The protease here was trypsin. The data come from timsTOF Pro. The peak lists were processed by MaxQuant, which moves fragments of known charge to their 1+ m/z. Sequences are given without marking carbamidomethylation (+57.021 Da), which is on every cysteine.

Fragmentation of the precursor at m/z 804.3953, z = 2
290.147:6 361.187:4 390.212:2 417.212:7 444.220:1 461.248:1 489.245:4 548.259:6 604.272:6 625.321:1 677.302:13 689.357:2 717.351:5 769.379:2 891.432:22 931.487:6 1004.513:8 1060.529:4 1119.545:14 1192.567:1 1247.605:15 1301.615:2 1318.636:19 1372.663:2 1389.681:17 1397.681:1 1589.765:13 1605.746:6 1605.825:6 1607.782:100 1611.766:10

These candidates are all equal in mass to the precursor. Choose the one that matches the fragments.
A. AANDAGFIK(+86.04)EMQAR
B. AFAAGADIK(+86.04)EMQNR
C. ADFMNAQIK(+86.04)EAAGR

Candidate B. The matched b and y ions number 1 for A, 15 for B and 1 for C.

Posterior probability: 90%
Explained peaks: 290.147 (b(3)); 361.187 (b(4)); 461.248 (a(6)); 489.245 (b(6)); 548.259 (y(4)); 604.272 (b(7)); 677.302 (y(5)); 689.357 (a(8)); 717.351 (b(8)); 891.432 (y(6)); 931.487 (b(9)); 1004.513 (y(7)); 1060.529 (b(10)); 1119.545 (y(8)); 1247.605 (y(10)); 1301.615 (b(12)-H2O); 1318.636 (y(11)); 1372.663 (y(12)-NH3); 1389.681 (y(12)); 1607.782 (prec)